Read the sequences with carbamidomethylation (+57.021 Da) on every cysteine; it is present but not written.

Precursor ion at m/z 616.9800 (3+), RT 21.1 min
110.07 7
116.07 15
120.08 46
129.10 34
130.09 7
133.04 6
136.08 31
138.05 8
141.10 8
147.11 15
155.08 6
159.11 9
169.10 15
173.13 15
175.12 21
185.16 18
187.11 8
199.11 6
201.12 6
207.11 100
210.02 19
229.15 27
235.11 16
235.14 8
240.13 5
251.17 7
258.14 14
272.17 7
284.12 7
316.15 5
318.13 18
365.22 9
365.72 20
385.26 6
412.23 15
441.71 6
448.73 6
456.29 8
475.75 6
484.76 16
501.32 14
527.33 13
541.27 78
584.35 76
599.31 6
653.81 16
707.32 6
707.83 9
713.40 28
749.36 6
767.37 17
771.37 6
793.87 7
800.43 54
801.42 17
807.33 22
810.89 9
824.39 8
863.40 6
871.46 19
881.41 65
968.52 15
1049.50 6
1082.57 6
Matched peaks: y2 +PL 229.15, y3 +R 385.26, y4 +A 456.29, y5 +A 527.33, y6 +G 584.35, y7 +E 713.40, y8 +S 800.43, y9 +A 871.46, y10 +P 968.52, y10++ 484.76, y12 +GG 1082.57, b4 412.23, b5 +E 541.27, b7 +PE 767.37, b8 +G 824.39, b9 +G 881.41, b11 +PA 1049.50, b17++ 810.89, y10-H2O++ 475.75, b7-H2O 749.36, b9-H2O 863.40, PA-CO internal 141.10, GP internal 155.08, PA internal 169.10, PEG internal 284.12
Rank 1: RSPAEPEGGPASEGAARPL (confident, 99%)
Mods: none; Monoisotopic mass: 1847.9126 Da; Precursor mass error: +3.0 ppm; Matched intensity: 47%; Bond coverage: 13 of 18; From protein: Macrophage colony-stimulating factor 1 (CSF1, P09603); Position in protein: 450-468; Protein's organism: Homo sapiens; Observed mass: 1847.918 Da; Residues the ladder does not order: R1-A4, P6-E7, P18-L19

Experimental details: Source organism: Homo sapiens. Sample conditions: material: urine; clinical group: healthy; extract: protein fraction (ultrafiltration retentate, digested); fraction: fraction 6; method: LC-MS/MS, Q Exactive. Fragmentation method: HCD.